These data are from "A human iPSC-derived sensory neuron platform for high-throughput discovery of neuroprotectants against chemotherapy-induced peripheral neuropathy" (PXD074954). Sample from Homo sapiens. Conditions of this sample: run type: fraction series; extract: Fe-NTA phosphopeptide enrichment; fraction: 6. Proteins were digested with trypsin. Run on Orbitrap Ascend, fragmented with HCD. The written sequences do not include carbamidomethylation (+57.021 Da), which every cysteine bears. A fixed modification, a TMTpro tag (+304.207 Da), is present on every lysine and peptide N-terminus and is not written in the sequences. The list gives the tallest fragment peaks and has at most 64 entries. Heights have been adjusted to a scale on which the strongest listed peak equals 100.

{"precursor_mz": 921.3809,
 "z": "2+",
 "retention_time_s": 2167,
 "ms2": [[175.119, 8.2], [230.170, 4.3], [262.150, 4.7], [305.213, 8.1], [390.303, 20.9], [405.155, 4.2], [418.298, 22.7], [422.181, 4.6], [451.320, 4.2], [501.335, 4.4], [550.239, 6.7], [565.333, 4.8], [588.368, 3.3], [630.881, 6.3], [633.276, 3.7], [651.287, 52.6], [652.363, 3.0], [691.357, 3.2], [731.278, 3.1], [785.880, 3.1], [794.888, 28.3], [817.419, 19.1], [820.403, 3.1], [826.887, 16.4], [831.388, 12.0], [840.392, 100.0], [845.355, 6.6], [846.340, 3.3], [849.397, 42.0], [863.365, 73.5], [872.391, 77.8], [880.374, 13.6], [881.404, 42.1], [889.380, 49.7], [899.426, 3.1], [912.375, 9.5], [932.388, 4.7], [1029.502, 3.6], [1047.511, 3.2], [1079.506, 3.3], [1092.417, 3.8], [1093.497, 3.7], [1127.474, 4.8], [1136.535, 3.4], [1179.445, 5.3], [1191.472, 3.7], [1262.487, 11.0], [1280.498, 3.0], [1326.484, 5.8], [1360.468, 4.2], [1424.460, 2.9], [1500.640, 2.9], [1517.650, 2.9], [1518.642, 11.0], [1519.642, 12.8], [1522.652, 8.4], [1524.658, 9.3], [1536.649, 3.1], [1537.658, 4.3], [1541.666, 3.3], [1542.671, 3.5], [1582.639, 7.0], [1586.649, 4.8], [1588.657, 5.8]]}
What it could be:
1. IM(+15.99)SCS(+79.97)PDTQCSR: 99%
Modified residues: oxidation on M2 and phosphorylation on S5 | Theoretical neutral mass: 1840.7480 Da | Error: -0.4 ppm | Protein: (E3-independent) E2 ubiquitin-conjugating enzyme (UBE2O, Q9C0C9) | Residues: 397-408 | Protein's organism: Homo sapiens | Residues whose order the peaks leave open: C4-S5, P6-D7
Peaks accounted for: 872.391: precursor-H3PO4++; 863.365: y(7); 651.287: y(5); 889.380: precursor-CH4SO++; 418.298: b(1); 390.303: a(1); 912.375: precursor-H2O++; 175.119: y(1); 305.213: tag ion; 550.239: y(4); 845.355: y(7)-H2O; 1326.484: y(11)-H3PO4; 1179.445: y(10)-H3PO4; 565.333: b(2); 1127.474: b(7)-CH4SO; 262.150: y(2); 932.388: y(8)-H3PO4; 422.181: y(3); 501.335: b(2)-CH4SO; 405.155: y(3)-NH3; 1360.468: y(11)-CH4SO; 1092.417: y(9)-H3PO4; 1093.497: b(7)-H3PO4; 633.276: y(5)-H2O; 1191.472: b(7); 846.340: y(7)-NH3; 588.368: b(3)-CH4SO; 652.363: b(3); 1424.460: y(11)